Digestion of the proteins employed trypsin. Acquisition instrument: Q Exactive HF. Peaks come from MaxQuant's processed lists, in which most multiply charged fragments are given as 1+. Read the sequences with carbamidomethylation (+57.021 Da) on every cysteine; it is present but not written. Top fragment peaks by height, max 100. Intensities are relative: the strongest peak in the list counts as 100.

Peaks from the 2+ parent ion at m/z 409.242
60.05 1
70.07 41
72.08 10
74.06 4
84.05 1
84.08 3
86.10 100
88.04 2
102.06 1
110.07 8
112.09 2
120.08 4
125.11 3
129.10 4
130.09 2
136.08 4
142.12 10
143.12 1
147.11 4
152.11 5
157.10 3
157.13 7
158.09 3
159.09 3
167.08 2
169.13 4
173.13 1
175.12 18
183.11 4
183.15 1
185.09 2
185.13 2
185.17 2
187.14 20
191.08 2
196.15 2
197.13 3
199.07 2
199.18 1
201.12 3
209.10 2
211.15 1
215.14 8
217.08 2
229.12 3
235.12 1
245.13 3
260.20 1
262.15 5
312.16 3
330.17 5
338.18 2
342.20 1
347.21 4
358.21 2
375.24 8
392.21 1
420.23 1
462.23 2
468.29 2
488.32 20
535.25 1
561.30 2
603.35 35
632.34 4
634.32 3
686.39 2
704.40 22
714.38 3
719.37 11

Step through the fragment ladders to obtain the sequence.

In neutral form, the 2+ precursor at m/z 409.242 has a mass of 816.469 Da.

y series, C-terminal end first, starting from the mass of water plus a proton (19.018):
y1 175.12: +156.10 = R
y2 262.15: +87.03 = S
y3 375.24: +113.09 = L/I
y4 488.32: +113.08 = L/I
y5 603.35: +115.03 = D
y6 704.40: +101.05 = T
MH+ - last y ion: 113.08 = L/I

b series, read from the N-terminus, starting from a proton (1.007):
b2 215.14: +214.13 = maybe L/I + T; order not shown
b3 330.17: +115.03 = D

Matched to LTDLLSR, 816.471 Da calc. These steps cannot tell L from I.

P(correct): 99%
Peak assignments: 60.05 imm(S) | 74.06 imm(T) | 86.10 imm(L/I) | 88.04 imm(D) | 112.09 imm(R-NH3) | 158.09 y1-NH3 | 173.13 LS-CO internal | 175.12 y1 | 183.11 LS-H2O internal | 187.14 a2 | 197.13 b2-H2O | 199.07 TD-H2O internal | 201.12 LS internal | 215.14 b2 | 217.08 TD internal | 229.12 DL internal | 245.13 y2-NH3 | 262.15 y2 | 312.16 b3-H2O | 330.17 b3 | 342.20 DLL internal | 358.21 y3-NH3 | 375.24 y3 | 488.32 y4 | 603.35 y5 | 686.39 y6-H2O | 704.40 y6